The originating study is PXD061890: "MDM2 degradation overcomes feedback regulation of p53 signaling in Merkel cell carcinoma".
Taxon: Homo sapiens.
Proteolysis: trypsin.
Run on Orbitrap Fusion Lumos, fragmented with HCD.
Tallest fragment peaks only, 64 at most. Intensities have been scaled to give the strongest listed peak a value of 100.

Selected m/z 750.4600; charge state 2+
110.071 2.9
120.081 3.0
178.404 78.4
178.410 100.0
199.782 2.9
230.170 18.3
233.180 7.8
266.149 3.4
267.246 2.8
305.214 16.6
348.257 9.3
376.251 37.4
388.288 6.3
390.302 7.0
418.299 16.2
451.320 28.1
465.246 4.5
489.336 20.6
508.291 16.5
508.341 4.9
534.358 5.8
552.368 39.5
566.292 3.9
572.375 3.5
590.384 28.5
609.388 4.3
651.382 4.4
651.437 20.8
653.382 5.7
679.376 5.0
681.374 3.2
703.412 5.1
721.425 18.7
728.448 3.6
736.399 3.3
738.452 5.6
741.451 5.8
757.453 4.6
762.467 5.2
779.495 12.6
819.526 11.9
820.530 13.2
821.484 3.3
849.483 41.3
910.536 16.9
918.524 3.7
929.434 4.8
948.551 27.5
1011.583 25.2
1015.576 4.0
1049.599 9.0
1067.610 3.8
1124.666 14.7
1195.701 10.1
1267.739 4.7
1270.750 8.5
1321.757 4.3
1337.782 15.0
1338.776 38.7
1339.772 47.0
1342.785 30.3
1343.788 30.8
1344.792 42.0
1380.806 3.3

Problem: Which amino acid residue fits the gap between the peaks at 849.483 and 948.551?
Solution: The gap is 99.068, which matches valine (V), residue mass 99.068.

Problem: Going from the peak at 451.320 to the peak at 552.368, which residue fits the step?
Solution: A gap of 101.048 fits threonine (T), residue mass 101.048.

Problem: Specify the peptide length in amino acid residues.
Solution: Peptide length = 8 residues.

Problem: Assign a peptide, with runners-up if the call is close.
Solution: [TMTpro]-AITMQVTK[TMTpro] (secure)

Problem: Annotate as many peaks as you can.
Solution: {"451.320": "y1", "552.368": "y2", "651.437": "y3", "779.495": "y4", "910.536": "y5", "1011.583": "y6", "1124.666": "y7", "376.251": "b1", "489.336": "b2", "590.384": "b3", "721.425": "b4", "849.483": "b5", "948.551": "b6", "1049.599": "b7", "534.358": "y2-H2O", "762.467": "y4-NH3", "572.375": "b3-H2O", "703.412": "b4-H2O", "348.257": "a1", "821.484": "a5", "741.451": "p-H2O++", "305.214": "tag ion"}

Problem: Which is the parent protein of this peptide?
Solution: ATP-dependent DNA helicase Q1 (RECQL, P46063), residues 585 to 592.

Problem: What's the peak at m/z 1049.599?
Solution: The peak at m/z 1049.599 comes from b7, that is, the first 7 residues (AITMQVT), charge 1+.

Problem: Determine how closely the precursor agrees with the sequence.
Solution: The m/z should be 750.4592 in theory, so the error is +1.1 ppm.

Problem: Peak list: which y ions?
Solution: y1, y2, y3, y4, y5, y6 and y7.